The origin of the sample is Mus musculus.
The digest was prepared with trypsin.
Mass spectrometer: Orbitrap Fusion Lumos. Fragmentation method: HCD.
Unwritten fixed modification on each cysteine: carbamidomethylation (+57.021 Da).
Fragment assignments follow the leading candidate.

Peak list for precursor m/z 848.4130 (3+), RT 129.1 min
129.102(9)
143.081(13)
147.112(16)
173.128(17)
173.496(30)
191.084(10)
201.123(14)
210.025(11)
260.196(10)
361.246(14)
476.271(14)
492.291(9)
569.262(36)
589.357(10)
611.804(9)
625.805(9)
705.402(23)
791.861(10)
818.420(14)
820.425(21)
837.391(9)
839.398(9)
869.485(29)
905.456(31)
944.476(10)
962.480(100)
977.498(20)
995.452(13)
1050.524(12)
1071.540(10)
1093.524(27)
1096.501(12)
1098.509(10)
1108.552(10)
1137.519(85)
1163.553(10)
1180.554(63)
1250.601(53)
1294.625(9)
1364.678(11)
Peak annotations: 147.112 y1, 260.196 y2, 361.246 y3, 476.271 y4, 589.357 y5, 818.420 y7, 905.456 y8, 962.480 y9, 1093.524 y10, 1180.554 y11, 143.081 b2, 492.291 b5, 705.402 b7, 820.425 b8, 1137.519 b11, 569.262 b11^2+, 1250.601 b12, 625.805 b12^2+, 129.102 y1-H2O, 944.476 y9-H2O, 173.128 int. IS-CO, 201.123 int. IS
Peptide call: AAIVHNVDSDDLISMGSNDIDTLK
Confidence in the match: 99%
Not ruled out: none
Precursor mass error: -1.9 ppm
Share of listed intensity explained: 72%
From protein: E3 ubiquitin-protein ligase RNF13 (Rnf13, O54965)
Organism: Mus musculus